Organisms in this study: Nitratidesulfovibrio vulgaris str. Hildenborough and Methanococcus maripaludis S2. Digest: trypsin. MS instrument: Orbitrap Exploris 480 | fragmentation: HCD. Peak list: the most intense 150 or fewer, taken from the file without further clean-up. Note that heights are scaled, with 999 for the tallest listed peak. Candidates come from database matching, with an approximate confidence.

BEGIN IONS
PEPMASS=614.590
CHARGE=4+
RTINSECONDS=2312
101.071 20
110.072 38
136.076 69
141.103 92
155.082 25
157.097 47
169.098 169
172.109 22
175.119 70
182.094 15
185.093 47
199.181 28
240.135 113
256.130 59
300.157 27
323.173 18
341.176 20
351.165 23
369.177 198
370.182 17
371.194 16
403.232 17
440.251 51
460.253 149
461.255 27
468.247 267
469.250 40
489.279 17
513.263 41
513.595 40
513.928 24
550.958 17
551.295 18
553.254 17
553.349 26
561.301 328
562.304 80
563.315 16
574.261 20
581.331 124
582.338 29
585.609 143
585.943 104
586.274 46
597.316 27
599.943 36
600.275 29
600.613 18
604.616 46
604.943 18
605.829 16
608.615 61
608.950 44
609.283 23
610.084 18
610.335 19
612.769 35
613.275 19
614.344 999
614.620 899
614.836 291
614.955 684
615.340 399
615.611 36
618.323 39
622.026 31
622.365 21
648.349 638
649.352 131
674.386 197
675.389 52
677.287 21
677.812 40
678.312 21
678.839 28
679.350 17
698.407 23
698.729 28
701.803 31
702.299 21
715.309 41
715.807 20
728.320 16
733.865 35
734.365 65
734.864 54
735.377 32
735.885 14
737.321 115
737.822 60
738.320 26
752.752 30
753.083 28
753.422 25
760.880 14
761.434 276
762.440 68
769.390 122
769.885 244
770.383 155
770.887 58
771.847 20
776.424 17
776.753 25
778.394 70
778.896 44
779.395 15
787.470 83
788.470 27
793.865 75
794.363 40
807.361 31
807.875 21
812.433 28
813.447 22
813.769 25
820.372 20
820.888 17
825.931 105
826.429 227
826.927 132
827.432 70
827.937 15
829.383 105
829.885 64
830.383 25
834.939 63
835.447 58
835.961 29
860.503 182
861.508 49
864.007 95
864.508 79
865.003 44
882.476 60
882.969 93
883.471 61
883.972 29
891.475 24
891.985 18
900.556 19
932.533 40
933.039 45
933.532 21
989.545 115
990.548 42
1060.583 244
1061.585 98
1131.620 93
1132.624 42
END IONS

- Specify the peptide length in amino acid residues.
  23 residues.

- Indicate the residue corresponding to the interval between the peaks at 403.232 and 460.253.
  Gap: 57.021 | Match: glycine (G) | Residue mass: 57.021

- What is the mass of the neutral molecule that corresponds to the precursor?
  Applying (m/z − 1.00728) × 4 yields 2454.331 Da.

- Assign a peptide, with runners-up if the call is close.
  {"QAYTQHGGARPFGLALLITGIDR": 0.99}

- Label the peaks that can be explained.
  y5 (561.301); b15-NH3++ (769.885); b16-NH3++ (826.429); y6 (674.386); b15-NH3++ isotope (770.383); y4 (460.253); b16-NH3++ isotope (826.927); b15-H2O++ (769.390); b19-H2O++ (989.545); b16-H2O++ (825.931); y17++ (864.007); b17-NH3++ (882.969); y7 (787.470); y5 isotope (562.304); y17++ isotope (864.508); b15++ (778.394); b16-NH3++ 2nd isotope (827.432); y1 (175.119); Y immonium (136.076); b14-NH3++ (734.365); b16++ (834.939); b17-NH3++ isotope (883.471); b17-H2O++ (882.476); b16++ isotope (835.447); b15-NH3++ 2nd isotope (770.887); b14-NH3++ isotope (734.864); y6 isotope (675.389); y18++ isotope (933.039); b15++ isotope (778.896); y17++ 2nd isotope (865.003); y18++ (932.533); H immonium (110.072); b14-H2O++ (733.865); y18+++ (622.026); y21+++ (752.752); b17-NH3++ 2nd isotope (883.972); y21+++ isotope (753.083); y7 isotope (788.470); y4 isotope (461.255); y22+++ isotope (776.753); y21+++ 2nd isotope (753.422); b17++ (891.475); a2 (172.109); y18+++ isotope (622.365); b5-H2O (574.261); a1 (101.071); precursor-NH3++++ (610.335); y8 (900.556); precursor-H2O++++ (610.084); y22+++ (776.424); y3 (403.232); b15++ 2nd isotope (779.395); b2-H2O (182.094); b16-NH3++ 3rd isotope (827.937)

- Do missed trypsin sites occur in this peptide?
  There are none.